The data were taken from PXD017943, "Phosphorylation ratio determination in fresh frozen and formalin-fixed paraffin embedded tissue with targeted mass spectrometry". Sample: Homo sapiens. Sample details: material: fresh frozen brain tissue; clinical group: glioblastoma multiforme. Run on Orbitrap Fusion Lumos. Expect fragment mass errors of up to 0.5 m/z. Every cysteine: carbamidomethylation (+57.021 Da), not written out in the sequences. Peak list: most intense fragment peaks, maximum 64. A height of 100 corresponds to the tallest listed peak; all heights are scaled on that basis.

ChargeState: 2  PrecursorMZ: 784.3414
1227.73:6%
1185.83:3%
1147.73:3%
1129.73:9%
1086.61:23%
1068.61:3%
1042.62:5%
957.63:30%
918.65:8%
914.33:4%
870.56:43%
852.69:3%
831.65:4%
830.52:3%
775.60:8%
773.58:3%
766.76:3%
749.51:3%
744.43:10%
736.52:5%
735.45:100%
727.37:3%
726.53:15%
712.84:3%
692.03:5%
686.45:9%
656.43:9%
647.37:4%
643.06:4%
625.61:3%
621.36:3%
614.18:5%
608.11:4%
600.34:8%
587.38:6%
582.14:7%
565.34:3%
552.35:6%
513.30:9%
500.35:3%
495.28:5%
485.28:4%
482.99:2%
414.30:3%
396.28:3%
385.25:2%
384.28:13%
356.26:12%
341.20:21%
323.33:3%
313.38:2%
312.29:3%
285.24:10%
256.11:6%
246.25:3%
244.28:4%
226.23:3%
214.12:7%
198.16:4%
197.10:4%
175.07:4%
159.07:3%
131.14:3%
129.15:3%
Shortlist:
1) SAGS(+79.97)VESPSVSSTHR: 95%
Formula: C59H99N20O28P
Calculated mass: 1566.6675 Da
Precursor mass error: +0.5 ppm
Explained intensity: 58%
Backbone bonds with an ion: 10 of 14
Protein: Insulin-like growth factor-binding protein 3 (IGFBP3, P17936)
Measured neutral mass: 1566.668 Da
Peak annotations:
1227.73:6% ?
1185.83:3% ?
1147.73:3% ?
1129.73:9% ?
1086.61:23% y(10)
1068.61:3% ?
1042.62:5% ?
957.63:30% y(9)
918.65:8% ?
914.33:4% ?
870.56:43% y(8)
852.69:3% ?
831.65:4% ?
830.52:3% ?
775.60:8% prec-H2O++
773.58:3% y(7)
766.76:3% ?
749.51:3% ?
744.43:10% ?
736.52:5% ?
735.45:100% prec-H3PO4++
727.37:3% ?
726.53:15% ?
712.84:3% ?
692.03:5% y(14)-H3PO4++
686.45:9% y(6)
656.43:9% y(13)-H3PO4++
647.37:4% ?
643.06:4% ?
625.61:3% ?
621.36:3% ?
614.18:5% ?
608.11:4% ?
600.34:8% b(7)-H3PO4
587.38:6% y(5)
582.14:7% ?
565.34:3% ?
552.35:6% ?
513.30:9% b(6)-H3PO4
500.35:3% y(4)
495.28:5% ?
485.28:4% ?
482.99:2% ?
414.30:3% ?
396.28:3% y(3)-NH3
385.25:2% b(5)-H3PO4 iso1
384.28:13% b(5)-H3PO4
356.26:12% ?
341.20:21% ?
323.33:3% ?
313.38:2% ?
312.29:3% y(2)
285.24:10% b(4)-H3PO4
256.11:6% ?
246.25:3% ?
244.28:4% ?
226.23:3% ?
214.12:7% ?
198.16:4% ?
197.10:4% ?
175.07:4% y(1)
159.07:3% b(2)
131.14:3% a(2)
129.15:3% ?